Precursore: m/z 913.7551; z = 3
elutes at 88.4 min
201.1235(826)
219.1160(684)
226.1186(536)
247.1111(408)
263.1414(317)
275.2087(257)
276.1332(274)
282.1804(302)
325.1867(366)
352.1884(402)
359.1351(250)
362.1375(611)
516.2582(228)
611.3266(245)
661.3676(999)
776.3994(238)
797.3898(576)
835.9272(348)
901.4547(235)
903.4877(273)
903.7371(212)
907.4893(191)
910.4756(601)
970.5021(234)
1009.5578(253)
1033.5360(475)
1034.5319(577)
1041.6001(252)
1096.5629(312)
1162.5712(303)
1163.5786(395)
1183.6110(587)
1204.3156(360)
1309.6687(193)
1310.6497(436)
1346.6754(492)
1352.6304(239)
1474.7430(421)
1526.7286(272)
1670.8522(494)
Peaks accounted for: 219.1160: a2, 362.1375: b3, 910.4756: y8, 1183.6110: y11, 797.3898: y7, 1670.8522: y15, 1346.6754: y12, 1474.7430: y13, 247.1111: b2, 325.1867: internal PVQ, 835.9272: y15 2+, 1096.5629: y10, 276.1332: internal FAG, 1009.5578: y9, 359.1351: internal GWD, 611.3266: y5, 901.4547: y16 2+
Interpretation: M(+15.99)VDFAGWDMPVQYSSVIGEHEAVR
Estimated probability: 99%
PTMs: oxidation on M1
Elemental formula: C121H179N31O38S2
Explained intensity: 46%
Bonds covered: 12 of 23
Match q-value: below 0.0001
Protein match: Aminomethyltransferase (gcvT, Q1D7X4)
Location: 20-43
Organism: Myxococcus xanthus
Precursor neutral mass: 2738.243 Da
Probable co-eluting peptide: SIVDTFEGTVDPEFIR, charge 2, m/z 912.96; its peaks: 201.1235: b2, 661.3676: y5, 776.3994: y6, 1033.5360: y9, 1162.5712: y10

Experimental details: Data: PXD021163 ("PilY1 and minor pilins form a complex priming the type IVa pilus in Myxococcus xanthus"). Sample source (organism): Myxococcus xanthus DK 1622. The sample: strain: DK1622 derivative. The protease here was trypsin. Instrument = Q Exactive.